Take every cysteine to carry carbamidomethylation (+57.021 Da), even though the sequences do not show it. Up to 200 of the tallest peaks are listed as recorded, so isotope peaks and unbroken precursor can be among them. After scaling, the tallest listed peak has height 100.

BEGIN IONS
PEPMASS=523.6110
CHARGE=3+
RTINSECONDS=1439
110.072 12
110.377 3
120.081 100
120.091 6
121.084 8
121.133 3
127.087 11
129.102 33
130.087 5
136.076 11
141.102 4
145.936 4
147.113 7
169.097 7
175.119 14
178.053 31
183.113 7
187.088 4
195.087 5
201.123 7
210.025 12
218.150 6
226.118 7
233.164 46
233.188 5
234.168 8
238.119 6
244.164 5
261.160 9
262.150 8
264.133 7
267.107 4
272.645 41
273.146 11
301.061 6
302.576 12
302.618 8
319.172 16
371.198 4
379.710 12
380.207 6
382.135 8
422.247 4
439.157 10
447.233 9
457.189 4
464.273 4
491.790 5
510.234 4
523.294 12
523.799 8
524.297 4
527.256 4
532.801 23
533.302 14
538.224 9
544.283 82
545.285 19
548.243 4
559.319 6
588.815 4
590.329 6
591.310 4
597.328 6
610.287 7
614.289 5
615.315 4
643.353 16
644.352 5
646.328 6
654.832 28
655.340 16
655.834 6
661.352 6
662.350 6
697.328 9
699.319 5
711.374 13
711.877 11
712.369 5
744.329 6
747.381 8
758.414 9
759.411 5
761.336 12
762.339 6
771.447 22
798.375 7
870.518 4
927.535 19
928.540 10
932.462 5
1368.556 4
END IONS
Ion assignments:
  110.07 imm(H)
  120.08 imm(F)
  121.08 imm(F) M+1
  175.12 y1
  195.09 int(HG)
  226.12 int(PQ)
  233.16 a2
  234.17 a2 M+1
  261.16 b2
  262.15 y2
  264.13 y5-NH3(2+)
  267.11 int(EH)
  272.65 y5(2+)
  273.15 y5(2+) M+1
  319.17 y3
  382.14 int(DEH)
  422.25 int(HGVK)
  439.16 int(DEHG)
  447.23 y4
  464.27 y9(2+)
  527.26 y5-NH3
  532.80 y10(2+)
  533.30 y10(2+) M+1
  544.28 y5
  545.29 y5 M+1
  588.82 y11-NH3(2+)
  597.33 y11(2+)
  643.35 y6
  644.35 y6 M+1
  646.33 y12-NH3(2+)
  654.83 y12(2+)
  711.37 y13(2+)
  711.88 y13(2+) M+1
  771.45 y7
  798.38 b7
  870.52 y8
  927.54 y9
  928.54 y9 M+1
Proposed sequence: FLDEHGVKVPQGSR
Confidence: confident, 99%
Modified residues: none
Molecular formula: C69H109N21O21
Theoretical neutral mass: 1567.8107 Da
Precursor error: +0.3 ppm
Backbone bonds with an ion: 13 of 13
Protein: Stress response protein ish1 (ASPBRDRAFT_125142, A0A1L9UJN0)
Protein positions: 225-238
Protein's organism: Aspergillus brasiliensis
Measured neutral mass: 1567.811 Da

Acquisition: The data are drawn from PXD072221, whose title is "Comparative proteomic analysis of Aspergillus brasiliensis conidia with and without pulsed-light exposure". The material is from Aspergillus brasiliensis CBS 101740. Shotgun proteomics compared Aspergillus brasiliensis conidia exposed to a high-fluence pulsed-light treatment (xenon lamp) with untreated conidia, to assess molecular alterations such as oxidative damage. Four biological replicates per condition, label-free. Sample conditions: strain: CBS 101740; material: conidia; treatment: untreated control; dose: 0 J/cm2. The peptides come from proteins digested with trypsin. Run on Q Exactive HF.